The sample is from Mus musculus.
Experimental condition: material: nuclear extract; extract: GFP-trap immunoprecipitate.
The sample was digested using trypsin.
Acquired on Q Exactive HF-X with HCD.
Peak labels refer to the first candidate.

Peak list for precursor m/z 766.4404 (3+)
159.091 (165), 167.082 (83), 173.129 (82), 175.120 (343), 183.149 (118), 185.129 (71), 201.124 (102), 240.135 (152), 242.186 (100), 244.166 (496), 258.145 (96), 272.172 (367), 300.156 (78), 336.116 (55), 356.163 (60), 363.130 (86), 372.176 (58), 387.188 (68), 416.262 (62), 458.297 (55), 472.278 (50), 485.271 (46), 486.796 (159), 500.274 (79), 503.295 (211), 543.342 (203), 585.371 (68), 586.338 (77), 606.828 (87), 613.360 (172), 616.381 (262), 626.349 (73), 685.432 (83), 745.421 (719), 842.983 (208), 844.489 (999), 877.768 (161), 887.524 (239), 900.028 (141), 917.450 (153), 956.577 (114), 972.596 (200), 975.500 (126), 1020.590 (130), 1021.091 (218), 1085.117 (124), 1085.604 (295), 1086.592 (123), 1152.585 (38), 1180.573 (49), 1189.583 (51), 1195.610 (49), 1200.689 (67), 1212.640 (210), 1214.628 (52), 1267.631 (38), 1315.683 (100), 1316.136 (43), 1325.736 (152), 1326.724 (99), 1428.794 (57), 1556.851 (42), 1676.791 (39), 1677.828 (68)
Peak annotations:
- y1, 175.120
- y3, 416.262
- y4, 503.295
- y5, 616.381
- y6, 745.421
- y7, 844.489
- y8, 972.596
- y8 2+, 486.796
- y9 2+, 543.342
- y10, 1200.689
- y12, 1428.794
- y13, 1556.851
- y14 2+, 842.983
- y17 2+, 1020.590
- y18 2+, 1085.117
- b2, 258.145
- b3, 387.188
- b4, 500.274
- b5, 613.360
- b10, 1212.640
- b10 2+, 606.828
- b11, 1325.736
- b2-H2O, 240.135
- b10-NH3, 1195.610
- a4, 472.278
- int LS-CO, 173.129
- int LS, 201.124
- int LK, 242.186
- int EEL, 372.176
- int KQLD, 485.271
- y17 2+ M+1, 1021.091
Potential peptides: {"KEELLKQLDDLKVELSQLR": 0.99}
Molecular formula: C101H177N27O33
Monoisotopic mass: 2296.3002 Da
Intensity explained: 59%
Bond coverage: 16 of 18
Measured neutral mass: 2296.299 Da
Order taken from the database: L8-D9, Q17-L18